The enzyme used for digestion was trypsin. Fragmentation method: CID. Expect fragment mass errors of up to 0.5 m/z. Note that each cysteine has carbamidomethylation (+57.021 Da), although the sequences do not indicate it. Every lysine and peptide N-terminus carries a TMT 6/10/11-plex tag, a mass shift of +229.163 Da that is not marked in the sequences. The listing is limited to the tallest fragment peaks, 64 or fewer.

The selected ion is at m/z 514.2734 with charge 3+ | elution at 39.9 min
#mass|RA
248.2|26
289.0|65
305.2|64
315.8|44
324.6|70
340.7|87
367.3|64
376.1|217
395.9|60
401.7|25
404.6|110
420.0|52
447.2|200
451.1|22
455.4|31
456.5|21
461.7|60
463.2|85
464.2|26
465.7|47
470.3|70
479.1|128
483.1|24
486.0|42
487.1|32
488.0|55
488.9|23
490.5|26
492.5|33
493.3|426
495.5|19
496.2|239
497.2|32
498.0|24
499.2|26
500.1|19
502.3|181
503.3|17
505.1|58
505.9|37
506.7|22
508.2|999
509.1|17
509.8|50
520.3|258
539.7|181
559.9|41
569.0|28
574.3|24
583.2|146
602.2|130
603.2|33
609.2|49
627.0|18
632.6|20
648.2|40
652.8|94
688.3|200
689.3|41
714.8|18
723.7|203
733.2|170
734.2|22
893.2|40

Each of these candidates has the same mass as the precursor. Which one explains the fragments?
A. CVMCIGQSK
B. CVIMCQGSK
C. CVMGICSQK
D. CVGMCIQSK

Answer: B (CVIMCQGSK).

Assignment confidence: confident
What each peak is: {"y1": 376.1, "y2": 463.2, "y3": 520.3, "y4²⁺": 324.6, "y5²⁺": 404.6, "y6²⁺": 470.3, "b3": 602.2, "b4": 733.2, "b5²⁺": 447.2, "b7²⁺": 539.7, "b8²⁺": 583.2, "b6-H2O²⁺": 502.3, "prec-H2O³⁺": 508.2, "y2+i": 464.2, "b3+i": 603.2, "b4+i": 734.2}